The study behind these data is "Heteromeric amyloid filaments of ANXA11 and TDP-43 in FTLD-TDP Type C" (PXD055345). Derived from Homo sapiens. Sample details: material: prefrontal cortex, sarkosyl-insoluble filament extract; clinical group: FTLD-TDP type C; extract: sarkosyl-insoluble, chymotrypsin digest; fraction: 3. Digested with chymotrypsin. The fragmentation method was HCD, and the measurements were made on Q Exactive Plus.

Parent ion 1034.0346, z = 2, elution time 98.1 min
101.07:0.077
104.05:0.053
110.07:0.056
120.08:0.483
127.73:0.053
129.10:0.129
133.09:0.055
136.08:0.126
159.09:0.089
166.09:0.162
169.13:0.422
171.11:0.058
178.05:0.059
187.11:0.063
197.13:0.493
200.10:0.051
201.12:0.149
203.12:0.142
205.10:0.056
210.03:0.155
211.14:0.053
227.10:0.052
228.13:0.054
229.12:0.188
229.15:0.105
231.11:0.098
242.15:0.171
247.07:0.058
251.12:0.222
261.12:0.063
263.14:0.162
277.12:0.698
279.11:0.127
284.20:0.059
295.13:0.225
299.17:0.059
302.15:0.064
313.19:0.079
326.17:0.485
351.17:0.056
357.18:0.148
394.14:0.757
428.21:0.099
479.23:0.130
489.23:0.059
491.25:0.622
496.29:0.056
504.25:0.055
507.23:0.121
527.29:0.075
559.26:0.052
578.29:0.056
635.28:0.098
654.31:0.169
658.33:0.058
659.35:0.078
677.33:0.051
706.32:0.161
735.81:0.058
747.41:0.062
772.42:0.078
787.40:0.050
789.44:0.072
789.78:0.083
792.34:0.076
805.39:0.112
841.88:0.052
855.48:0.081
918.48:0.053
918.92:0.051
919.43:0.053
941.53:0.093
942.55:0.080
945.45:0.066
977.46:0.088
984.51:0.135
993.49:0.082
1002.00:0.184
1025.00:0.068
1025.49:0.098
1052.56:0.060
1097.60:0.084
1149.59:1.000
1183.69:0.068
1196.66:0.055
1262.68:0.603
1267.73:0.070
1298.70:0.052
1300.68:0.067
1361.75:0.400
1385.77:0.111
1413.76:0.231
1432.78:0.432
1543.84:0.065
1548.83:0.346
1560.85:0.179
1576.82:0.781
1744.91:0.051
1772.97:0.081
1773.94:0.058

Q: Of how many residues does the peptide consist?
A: Residue count: 17.

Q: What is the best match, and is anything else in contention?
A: FMDLQAVLPRELYPVEF - 99%

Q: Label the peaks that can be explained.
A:
* 101.07 = imm. Q
* 104.05 = imm. M
* 120.08 = imm. F
* 136.08 = imm. Y
* 166.09 = y_1
* 169.13 = int(PV-CO)
* 171.11 = int(AV)
* 197.13 = int(PV)
* 200.10 = int(QA)
* 201.12 = int(DL-CO)
* 211.14 = int(LP)
* 229.12 = int(DL)
* 242.15 = int(LQ)
* 247.07 = int(MD)
* 251.12 = a_2
* 261.12 = int(YP)
* 277.12 = y_2-H2O
* 279.11 = b_2
* 284.20 = int(AVL)
* 295.13 = y_2
* 299.17 = int(QAV)
* 313.19 = int(LQA)
* 326.17 = int(PVE)
* 357.18 = int(DLQ)
* 394.14 = b_3
* 428.21 = int(DLQA)
* 489.23 = int(YPVE)
* 491.25 = y_4
* 496.29 = int(LPRE)
* 507.23 = b_4
* 635.28 = b_5
* 654.31 = y_5
* 659.35 = int(PRELY)
* 706.32 = b_6
* 805.39 = b_7
* 918.48 = b_8
* 1149.59 = y_9
* 1262.68 = y_10
* 1300.68 = b_11
* 1361.75 = y_11
* 1413.76 = b_12
* 1432.78 = y_12
* 1548.83 = a_13
* 1560.85 = y_13
* 1576.82 = b_13

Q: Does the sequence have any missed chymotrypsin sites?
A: Total missed: 3 (after F1, L4 and L12).

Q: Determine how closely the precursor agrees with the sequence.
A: The expected m/z is 1034.0346, making the error 0.0 ppm.

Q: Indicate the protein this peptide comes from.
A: Sigma intracellular receptor 2 (TMEM97, Q5BJF2), residues 27 to 43.